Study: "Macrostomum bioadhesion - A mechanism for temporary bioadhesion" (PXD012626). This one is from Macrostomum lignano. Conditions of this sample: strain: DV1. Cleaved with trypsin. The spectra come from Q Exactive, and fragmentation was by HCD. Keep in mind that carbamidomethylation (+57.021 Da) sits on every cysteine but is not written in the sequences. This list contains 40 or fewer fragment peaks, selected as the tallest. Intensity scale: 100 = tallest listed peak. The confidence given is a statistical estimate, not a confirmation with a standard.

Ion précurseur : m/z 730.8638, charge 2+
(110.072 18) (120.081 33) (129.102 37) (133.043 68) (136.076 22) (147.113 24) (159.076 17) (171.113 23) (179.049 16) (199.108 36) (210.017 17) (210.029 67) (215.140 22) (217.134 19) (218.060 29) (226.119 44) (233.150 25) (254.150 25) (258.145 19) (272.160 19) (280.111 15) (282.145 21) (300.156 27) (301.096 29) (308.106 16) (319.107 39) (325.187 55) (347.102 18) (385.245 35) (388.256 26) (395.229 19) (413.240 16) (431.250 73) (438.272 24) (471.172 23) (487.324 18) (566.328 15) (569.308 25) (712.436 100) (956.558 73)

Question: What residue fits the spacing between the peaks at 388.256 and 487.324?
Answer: Here the gap is 99.068, a match for valine (V) with its residue mass of 99.068.

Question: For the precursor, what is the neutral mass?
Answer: Take the m/z, subtract 1.00728, multiply what remains by 2, and you get 1459.713 Da.

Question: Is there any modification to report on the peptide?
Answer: None to report.

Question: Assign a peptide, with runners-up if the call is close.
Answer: {"ADCGTPFPQVLQK": "99%"}

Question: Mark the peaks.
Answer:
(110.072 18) [unknown] (120.081 33) [F immonium] (129.102 37) [y1-H2O] (133.043 68) [C(cam) immonium] (136.076 22) [unknown] (147.113 24) [y1] (159.076 17) [a2] (171.113 23) [unknown] (179.049 16) [unknown] (199.108 36) [unknown] (210.017 17) [unknown] (210.029 67) [unknown] (215.140 22) [unknown] (217.134 19) [unknown] (218.060 29) [unknown] (226.119 44) [unknown] (233.150 25) [unknown] (254.150 25) [unknown] (258.145 19) [y2-NH3] (272.160 19) [unknown] (280.111 15) [unknown] (282.145 21) [unknown] (300.156 27) [unknown] (301.096 29) [unknown] (308.106 16) [unknown] (319.107 39) [a3] (325.187 55) [internal-PQV] (347.102 18) [b3] (385.245 35) [unknown] (388.256 26) [y3] (395.229 19) [unknown] (413.240 16) [unknown] (431.250 73) [unknown] (438.272 24) [internal-PQVL] (471.172 23) [unknown] (487.324 18) [y4] (566.328 15) [internal-PQVLQ] (569.308 25) [internal-PFPQV] (712.436 100) [y6] (956.558 73) [y8]

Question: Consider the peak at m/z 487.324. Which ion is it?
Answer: m/z 487.324 is y4: the last 4 residues (VLQK), charge 1+.

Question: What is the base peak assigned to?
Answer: m/z 712.436 corresponds to y6, i.e. the last 6 residues (PQVLQK), charge 1+.